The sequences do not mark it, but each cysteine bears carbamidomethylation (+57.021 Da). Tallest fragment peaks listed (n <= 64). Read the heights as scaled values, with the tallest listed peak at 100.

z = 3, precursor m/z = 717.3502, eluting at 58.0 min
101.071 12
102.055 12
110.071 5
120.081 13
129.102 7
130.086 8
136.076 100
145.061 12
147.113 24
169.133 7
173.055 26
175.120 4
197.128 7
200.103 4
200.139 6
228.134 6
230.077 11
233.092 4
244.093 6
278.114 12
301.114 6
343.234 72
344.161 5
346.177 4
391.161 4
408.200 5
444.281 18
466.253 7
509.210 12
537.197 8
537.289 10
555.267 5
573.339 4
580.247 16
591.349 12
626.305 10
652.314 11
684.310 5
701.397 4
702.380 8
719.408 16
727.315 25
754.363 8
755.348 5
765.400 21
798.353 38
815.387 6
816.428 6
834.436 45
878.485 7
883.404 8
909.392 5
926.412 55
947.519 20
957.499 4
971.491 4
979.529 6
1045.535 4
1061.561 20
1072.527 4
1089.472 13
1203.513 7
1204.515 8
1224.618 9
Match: [Carbamyl]-EGAAHAFAQYNLDQFTPVK (99%)
Modified residues: carbamylation on the N-terminus
Chemical formula: C97H140N26O30
Calculated monoisotopic mass: 2149.0229 Da
Precursor error: +2.7 ppm
Bond coverage: 16 of 18
Source protein: F-actin-capping protein subunit alpha-2 (CAPZA2, P47755)
Residues: 48-66
Observed mass: 2149.029 Da
Order taken from the database: A4-H5, P17-V18
What each peak is:
y1 147.113
y3 343.234
y4 444.281
y5 591.349
y6 719.408
y7 834.436
y8 947.519
y9 1061.561
y10 1224.618
b1 173.055
b2 230.077
b3 301.114
b5 509.210
b6 580.247
b7 727.315
b8 798.353
b9 926.412
b10 1089.472
b11 1203.513
y1-H2O 129.102
y1-NH3 130.086
y5-H2O 573.339
y6-H2O 701.397
y6-NH3 702.380
y7-H2O 816.428
b9-NH3 909.392
a1 145.061
internal PV-CO 169.133
internal PV 197.128
internal AQ 200.103
internal NL-CO 200.139
internal NL 228.134
internal DQ 244.093
internal YN 278.114
internal FTP 346.177
internal DQF 391.161
immonium Q 101.071
immonium E 102.055
immonium H 110.071
immonium F 120.081
immonium Y 136.076
b11+i 1204.515

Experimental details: Sample origin: Homo sapiens. The sample: clinical group: histologically normal; time: adult; material: CD4+ T cells; extract: basic reversed-phase peptide fractionation; method: basic reversed-phase fractionation, LTQ Orbitrap Velos; fraction: 21. The digest was prepared with trypsin. Fragmentation = HCD.